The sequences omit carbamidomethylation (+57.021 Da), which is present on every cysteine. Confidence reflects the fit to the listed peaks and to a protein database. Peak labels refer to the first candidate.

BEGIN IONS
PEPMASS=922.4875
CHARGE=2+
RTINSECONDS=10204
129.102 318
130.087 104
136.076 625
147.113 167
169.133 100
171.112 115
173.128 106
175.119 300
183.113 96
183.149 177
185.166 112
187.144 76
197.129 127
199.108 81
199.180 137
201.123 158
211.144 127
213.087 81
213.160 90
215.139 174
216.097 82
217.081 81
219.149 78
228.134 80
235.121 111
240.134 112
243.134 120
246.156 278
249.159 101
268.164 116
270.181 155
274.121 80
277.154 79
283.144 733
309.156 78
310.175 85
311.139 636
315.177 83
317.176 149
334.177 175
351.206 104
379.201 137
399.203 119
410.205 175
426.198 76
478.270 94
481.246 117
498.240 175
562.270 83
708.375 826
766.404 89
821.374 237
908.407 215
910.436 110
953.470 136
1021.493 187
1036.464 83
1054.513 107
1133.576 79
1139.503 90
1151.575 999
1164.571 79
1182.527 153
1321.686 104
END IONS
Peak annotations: 147.113 = y1, 310.175 = y2, 498.240 = y4, 708.375 = y6, 953.470 = y9, 1054.513 = y10, 1151.575 = y11, 1321.686 = y13, 311.139 = b2, 410.205 = b3, 129.102 = y1-H2O, 130.087 = y1-NH3, 1133.576 = y11-H2O, 283.144 = a2, 171.112 = internal LG, 183.149 = internal LP-CO, 185.166 = internal VL-CO, 199.108 = internal PT, 211.144 = internal LP, 213.160 = internal VL, 268.164 = internal GLP, 270.181 = internal VLG, 399.203 = internal PLGM, 562.270 = internal PLGMY, 136.076 = imm. Y
Candidates, best first:
  YFVLGLPTGSTPLGMYK, probability 0.99
PTMs: none; Error: +0.8 ppm; Matched intensity: 57%; Cleavages seen: 10 of 16; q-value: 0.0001; Protein: Glucosamine-6-phosphate isomerase (A0A3Q0KJ37); Neutral mass: 1842.960 Da

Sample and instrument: Derived from Schistosoma mansoni. The digesting enzyme was trypsin.